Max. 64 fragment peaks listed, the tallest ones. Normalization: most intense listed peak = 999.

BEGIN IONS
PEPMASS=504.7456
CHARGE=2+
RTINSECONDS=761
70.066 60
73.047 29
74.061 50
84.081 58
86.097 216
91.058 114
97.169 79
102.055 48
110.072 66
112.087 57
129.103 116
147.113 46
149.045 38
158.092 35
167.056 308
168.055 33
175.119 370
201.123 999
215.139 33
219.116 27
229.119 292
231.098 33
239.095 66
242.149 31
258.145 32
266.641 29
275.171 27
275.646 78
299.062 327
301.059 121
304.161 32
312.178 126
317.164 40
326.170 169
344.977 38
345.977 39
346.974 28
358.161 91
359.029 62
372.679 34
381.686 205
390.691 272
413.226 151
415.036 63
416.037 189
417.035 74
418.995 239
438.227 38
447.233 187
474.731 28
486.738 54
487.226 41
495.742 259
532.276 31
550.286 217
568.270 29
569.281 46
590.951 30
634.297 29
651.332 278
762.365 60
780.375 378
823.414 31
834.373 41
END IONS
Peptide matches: {"DIETHTHR": "99%"}
Formula: C41H65N15O15
Monoisotopic mass: 1007.4785 Da
Intensity explained: 65%
Cleavages seen: 7 of 7
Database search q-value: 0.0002
Measured neutral mass: 1007.477 Da
Residues whose order the peaks leave open: none
Fragment annotation: 74.061 is immonium T, 86.097 is immonium L/I, 102.055 is immonium E, 110.072 is immonium H, 112.087 is immonium R-NH3, 158.092 is y1-NH3, 175.119 is y1, 201.123 is a2, 229.119 is b2, 231.098 is int(ET), 266.641 is y4-H2O^2, 275.646 is y4^2, 312.178 is y2, 317.164 is y5-H2O^2, 326.170 is y5^2, 358.161 is b3, 381.686 is y6-H2O^2, 390.691 is y6^2, 413.226 is y3, 438.227 is y7-H2O^2, 447.233 is y7^2, 495.742 is p-H2O^2, 532.276 is y4-H2O, 550.286 is y4, 651.332 is y5, 762.365 is y6-H2O, 780.375 is y6, 834.373 is b7

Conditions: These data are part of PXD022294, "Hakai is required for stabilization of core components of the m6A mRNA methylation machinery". The sample is from Drosophila melanogaster. Sample details: strain: S2R+; material: cells; genotype: control knockdown (lacZ dsRNA). The peptides come from proteins digested with trypsin. Fragmentation by HCD; spectra measured on Q Exactive Plus.